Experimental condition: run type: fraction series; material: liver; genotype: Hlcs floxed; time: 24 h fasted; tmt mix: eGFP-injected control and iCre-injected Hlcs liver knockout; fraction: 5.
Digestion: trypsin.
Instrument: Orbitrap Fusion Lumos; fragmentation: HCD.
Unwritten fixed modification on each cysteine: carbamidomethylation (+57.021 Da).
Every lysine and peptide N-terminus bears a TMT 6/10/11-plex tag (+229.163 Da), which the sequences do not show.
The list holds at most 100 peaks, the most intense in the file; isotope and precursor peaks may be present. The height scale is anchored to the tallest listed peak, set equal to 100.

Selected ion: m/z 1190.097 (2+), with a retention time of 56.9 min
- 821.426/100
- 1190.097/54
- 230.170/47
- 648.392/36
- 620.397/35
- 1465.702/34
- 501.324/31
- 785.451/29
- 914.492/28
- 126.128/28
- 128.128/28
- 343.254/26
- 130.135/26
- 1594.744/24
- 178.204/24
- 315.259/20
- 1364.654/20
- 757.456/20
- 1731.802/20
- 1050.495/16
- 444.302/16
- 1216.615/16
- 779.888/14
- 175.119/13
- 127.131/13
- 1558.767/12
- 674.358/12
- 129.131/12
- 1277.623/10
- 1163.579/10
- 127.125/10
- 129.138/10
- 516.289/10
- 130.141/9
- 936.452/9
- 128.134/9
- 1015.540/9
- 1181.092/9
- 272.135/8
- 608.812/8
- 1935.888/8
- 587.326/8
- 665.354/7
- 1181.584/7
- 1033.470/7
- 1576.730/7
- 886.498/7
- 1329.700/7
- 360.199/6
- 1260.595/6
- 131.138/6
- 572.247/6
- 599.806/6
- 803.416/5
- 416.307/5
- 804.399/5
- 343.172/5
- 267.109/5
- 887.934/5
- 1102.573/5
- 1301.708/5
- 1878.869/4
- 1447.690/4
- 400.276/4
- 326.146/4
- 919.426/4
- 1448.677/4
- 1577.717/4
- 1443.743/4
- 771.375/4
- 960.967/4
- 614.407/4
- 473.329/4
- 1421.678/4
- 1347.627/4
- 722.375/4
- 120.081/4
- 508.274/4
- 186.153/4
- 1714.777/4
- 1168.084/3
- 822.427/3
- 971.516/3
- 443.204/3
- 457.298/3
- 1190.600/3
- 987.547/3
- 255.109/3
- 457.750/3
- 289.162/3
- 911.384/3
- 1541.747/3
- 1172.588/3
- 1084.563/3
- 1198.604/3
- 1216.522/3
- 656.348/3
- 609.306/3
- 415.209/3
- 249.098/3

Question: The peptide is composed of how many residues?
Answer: 20 residues long.

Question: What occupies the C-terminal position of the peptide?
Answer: Arginine, R.

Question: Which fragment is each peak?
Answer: 120.081: Imm-F, 126.128: reporter ion, 127.125: reporter ion, 127.131: reporter ion, 128.128: reporter ion, 128.134: reporter ion, 129.131: reporter ion, 129.138: reporter ion, 130.135: reporter ion, 130.141: reporter ion, 131.138: reporter ion, 175.119: y1, 230.170: intact tag, 249.098: internal HE-H2O, 267.109: internal HE, 272.135: y2-NH3, 289.162: y2, 315.259: a1, 343.172: y3-NH3, 343.254: b1, 360.199: y3, 416.307: a2, 443.204: internal TGFH, 444.302: b2, 473.329: a3, 501.324: b3, 516.289: y5, 587.326: y6, 620.397: a4, 648.392: b4, 656.348: y7-H2O, 665.354: b10(2+), 674.358: y7, 722.375: b11(2+), 757.456: a5, 771.375: b12-NH3(2+), 779.888: b12(2+), 785.451: b5, 803.416: y8-H2O, 804.399: y8-NH3, 821.426: y8, 822.427: y8 isotope, 886.498: a6, 887.934: b14-H2O(2+), 914.492: b6, 919.426: y9-NH3, 936.452: y9, 960.967: b16(2+), 987.547: a7, 1015.540: b7, 1033.470: y10-NH3, 1050.495: y10, 1084.563: b8-H2O, 1102.573: b8, 1163.579: y11, 1181.092: precursor-H2O(2+), 1181.584: precursor-H2O(2+) isotope, 1190.097: precursor(2+), 1190.600: precursor(2+) isotope, 1198.604: b9-H2O, 1216.615: b9, 1260.595: y12-NH3, 1277.623: y12, 1301.708: a10, 1329.700: b10, 1347.627: y13-NH3, 1364.654: y13, 1443.743: b11, 1447.690: y14-H2O, 1465.702: y14, 1541.747: b12-NH3, 1558.767: b12, 1576.730: y15-H2O, 1594.744: y15, 1714.777: y16-NH3, 1731.802: y16, 1878.869: y17, 1935.888: y18

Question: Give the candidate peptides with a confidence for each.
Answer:
1. LTGFHETSNINDFSAGVANR, secure

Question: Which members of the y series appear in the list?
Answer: y1, y2, y3, y5, y6, y7, y8, y9, y10, y11, y12, y13, y14, y15, y16, y17 and y18.

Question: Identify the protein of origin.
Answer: Glutamine synthetase (Glul, P15105), residues 300 to 319.